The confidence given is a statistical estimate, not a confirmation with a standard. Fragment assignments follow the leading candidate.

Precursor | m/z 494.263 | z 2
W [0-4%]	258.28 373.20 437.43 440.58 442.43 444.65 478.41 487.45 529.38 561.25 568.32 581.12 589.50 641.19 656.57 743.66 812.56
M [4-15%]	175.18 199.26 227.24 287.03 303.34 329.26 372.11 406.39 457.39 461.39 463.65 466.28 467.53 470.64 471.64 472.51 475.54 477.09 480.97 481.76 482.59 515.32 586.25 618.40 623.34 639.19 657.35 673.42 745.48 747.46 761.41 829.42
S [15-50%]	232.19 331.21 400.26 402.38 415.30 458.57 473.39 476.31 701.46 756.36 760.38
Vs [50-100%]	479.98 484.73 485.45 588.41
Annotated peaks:
m/z 175.18: y(1)
m/z 232.19: y(2)
m/z 331.21: y(3)
m/z 402.38: y(4)
m/z 473.39: y(5)
m/z 588.41: y(6)
m/z 701.46: y(7)
m/z 829.42: y(8)
m/z 415.30: y(8)²⁺
m/z 287.03: b(3)
m/z 400.26: b(4)
m/z 515.32: b(5)
m/z 586.25: b(6)
m/z 657.35: b(7)
m/z 756.36: b(8)
m/z 406.39: y(8)-H2O²⁺
m/z 568.32: b(6)-H2O
m/z 485.45: parent-H2O²⁺
m/z 589.50: y(6) 13C
Top candidate: ASQIDAAVGR
Probability: 99%
Other candidates: n/a
Mods: none
Formula: C40H70N14O15
Theoretical neutral mass: 986.5145 Da
Neutral mass: 986.511 Da

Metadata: Sample from Magallana gigas. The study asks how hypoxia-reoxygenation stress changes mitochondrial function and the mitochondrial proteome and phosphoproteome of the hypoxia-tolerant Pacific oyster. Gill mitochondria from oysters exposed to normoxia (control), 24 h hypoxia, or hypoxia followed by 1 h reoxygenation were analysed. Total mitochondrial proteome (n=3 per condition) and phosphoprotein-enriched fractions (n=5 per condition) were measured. The sample: material: gill mitochondria. Peptides were produced with trypsin as the protease. Note that fragmentation was by CID. Fragment masses are of low resolution, good to about 0.5 m/z.